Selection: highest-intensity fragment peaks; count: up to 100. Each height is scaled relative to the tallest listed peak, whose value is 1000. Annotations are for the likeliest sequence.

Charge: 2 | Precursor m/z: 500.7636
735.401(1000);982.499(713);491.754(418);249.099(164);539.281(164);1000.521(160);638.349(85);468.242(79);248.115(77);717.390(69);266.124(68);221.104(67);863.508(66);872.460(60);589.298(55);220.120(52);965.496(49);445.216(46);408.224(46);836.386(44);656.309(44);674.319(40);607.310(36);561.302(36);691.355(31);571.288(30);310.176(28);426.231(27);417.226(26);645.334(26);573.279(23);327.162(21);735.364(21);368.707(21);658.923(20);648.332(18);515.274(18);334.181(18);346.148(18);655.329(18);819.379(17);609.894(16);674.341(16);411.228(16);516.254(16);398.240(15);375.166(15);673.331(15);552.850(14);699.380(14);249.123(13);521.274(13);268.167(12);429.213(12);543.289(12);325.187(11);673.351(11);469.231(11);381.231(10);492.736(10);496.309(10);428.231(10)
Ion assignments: y2 310.176 | y4 468.242 | y5 539.281 | y6 638.349 | y7 735.401 | y8 872.460 | b2 266.124 | b7 691.355 | y5-H2O 521.274 | y7-H2O 717.390 | b2-H2O 248.115 | b2-NH3 249.099 | b3-NH3 346.148 | b4-NH3 445.216 | b5-H2O 515.274 | b5-NH3 516.254 | b6-NH3 573.279 | b7-NH3 674.319 | prec-H2O++ 491.754 | prec 1000.521 | internal-PVA 268.167 | internal-PVAG 325.187 | internal-PVAGT 426.231 | internal-PVAGTY 589.298
Candidate: QHPVAGTYK, probability 99%
Precursor error: -1.1 ppm
Intensity explained: 62%
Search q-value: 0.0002
Protein: GGGtGRT protein (Amuc_1903, B2UNK1)
Residues: 235-243
Species: Akkermansia muciniphila
Measured neutral mass: 999.513 Da
Cleavage: one end was not made by the enzyme
Residues the ladder does not order: G6-T7, Y8-K9

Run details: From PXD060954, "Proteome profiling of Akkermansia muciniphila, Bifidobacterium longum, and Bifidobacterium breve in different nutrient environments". Material from Akkermansia muciniphila ATCC BAA-835 was analysed. The sample: strain: ATCC BAA-835; treatment: monoculture; medium: BHI base medium; material: cell pellet; time: 24 h. Digest: trypsin. Tandem mass spectra were obtained on timsTOF Pro.